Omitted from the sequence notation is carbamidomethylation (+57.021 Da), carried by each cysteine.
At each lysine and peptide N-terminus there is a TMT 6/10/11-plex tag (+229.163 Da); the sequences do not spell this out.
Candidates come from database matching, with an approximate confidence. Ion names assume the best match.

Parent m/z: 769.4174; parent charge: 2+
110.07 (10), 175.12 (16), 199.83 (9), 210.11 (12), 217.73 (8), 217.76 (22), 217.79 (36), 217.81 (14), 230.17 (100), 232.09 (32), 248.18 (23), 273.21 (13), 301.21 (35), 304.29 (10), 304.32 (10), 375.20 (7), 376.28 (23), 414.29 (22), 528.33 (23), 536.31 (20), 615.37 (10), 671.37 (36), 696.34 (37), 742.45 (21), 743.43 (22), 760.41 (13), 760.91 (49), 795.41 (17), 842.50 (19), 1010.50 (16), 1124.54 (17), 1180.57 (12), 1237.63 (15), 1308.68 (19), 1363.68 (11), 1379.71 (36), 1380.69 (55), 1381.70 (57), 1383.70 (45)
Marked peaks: [(376.28, "y(1)"), (536.31, "y(2)"), (696.34, "y(3)"), (795.41, "y(4)"), (1010.50, "y(6)"), (1124.54, "y(7)"), (1237.63, "y(8)"), (301.21, "b(1)"), (414.29, "b(2)"), (528.33, "b(3)"), (615.37, "b(4)"), (743.43, "b(5)"), (842.50, "b(6)"), (273.21, "a(1)"), (760.41, "precursor-H2O 2+"), (760.91, "precursor-NH3 2+"), (230.17, "intact tag")]
What it could be:
1. ALNSQVCCK (99%)
PTMs: only the fixed ones
Formula: C58[13C]8H114N16[15N]2O19S2
Calculated mass: 1536.8158 Da
Precursor mass error: +2.9 ppm
Bond coverage: 8 of 8

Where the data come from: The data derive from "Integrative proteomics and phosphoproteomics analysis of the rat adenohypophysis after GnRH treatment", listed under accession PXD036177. The sample was obtained from Rattus norvegicus. The sample: material: adenohypophysis; multiplexed conditions: negative control and GnRH (gonadorelin) treated. Proteolysis was carried out with trypsin. Acquisition: HCD on Q Exactive HF.